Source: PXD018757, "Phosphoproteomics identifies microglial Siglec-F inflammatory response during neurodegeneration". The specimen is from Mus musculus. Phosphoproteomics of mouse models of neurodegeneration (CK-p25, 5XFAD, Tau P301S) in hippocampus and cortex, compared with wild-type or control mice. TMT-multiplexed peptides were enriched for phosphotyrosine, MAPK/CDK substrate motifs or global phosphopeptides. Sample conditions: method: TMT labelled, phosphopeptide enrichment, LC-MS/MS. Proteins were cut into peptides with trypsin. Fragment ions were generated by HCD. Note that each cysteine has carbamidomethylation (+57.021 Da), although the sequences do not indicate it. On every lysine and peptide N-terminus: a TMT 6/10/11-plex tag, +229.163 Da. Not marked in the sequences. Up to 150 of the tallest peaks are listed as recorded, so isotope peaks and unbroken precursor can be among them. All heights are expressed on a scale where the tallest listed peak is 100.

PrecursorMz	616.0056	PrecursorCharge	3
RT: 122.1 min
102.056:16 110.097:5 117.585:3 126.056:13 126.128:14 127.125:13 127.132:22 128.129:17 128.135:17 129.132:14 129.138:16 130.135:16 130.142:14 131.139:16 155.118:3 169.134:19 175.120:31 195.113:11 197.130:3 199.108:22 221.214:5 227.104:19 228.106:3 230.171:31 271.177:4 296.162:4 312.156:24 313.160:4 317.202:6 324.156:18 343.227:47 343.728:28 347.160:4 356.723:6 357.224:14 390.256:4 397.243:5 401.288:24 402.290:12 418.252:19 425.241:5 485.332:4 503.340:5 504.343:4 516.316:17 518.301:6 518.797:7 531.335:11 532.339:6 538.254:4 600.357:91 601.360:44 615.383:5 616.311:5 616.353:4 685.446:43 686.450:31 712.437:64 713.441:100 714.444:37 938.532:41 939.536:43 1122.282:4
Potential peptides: {"STLS[+79.9663]LPPEPVDIIR": "99%"}
Mods: phosphorylation on S4 | Monoisotopic mass: 1844.9852 Da | Error: +5.3 ppm | Intensity explained: 79% | Bonds covered: 9 of 13 | Protein match: Potassium voltage-gated channel subfamily B member 2 (Kcnb2, A6H8H5) | Residues: 16-29 | Order not fixed by the main ion series: S4-L5, P7-E8, P9-V10
Fragment matches:
713.441 b5-H3PO4+
600.357 b4-H3PO4+
712.437 y6+
601.360 b4-H3PO4+ 13C
939.536 y8+ 13C
938.532 y8+
714.444 b5-H3PO4+ 13C
175.120 y1+
230.171 tag ion
312.156 internal PVD
401.288 y3+
127.132 reporter
199.108 internal PE-CO
418.252 b2+
169.134 internal PV-CO
227.104 internal PE
324.156 internal PPE
128.135 reporter
516.316 y4+
128.129 reporter
102.056 imm. E
129.138 reporter
130.135 reporter
131.139 reporter
130.142 reporter
129.132 reporter
126.128 reporter
127.125 reporter
402.290 y3+ 13C
531.335 b3+
195.113 internal PP
317.202 b1+
518.301 y9++
532.339 b3+ 13C
356.723 y6++
425.241 internal PVDI
503.340 a3+
271.177 y2-NH3+
313.160 internal PVD 13C
538.254 internal PEPVD
390.256 a2+
197.130 internal PV
228.106 internal PE 13C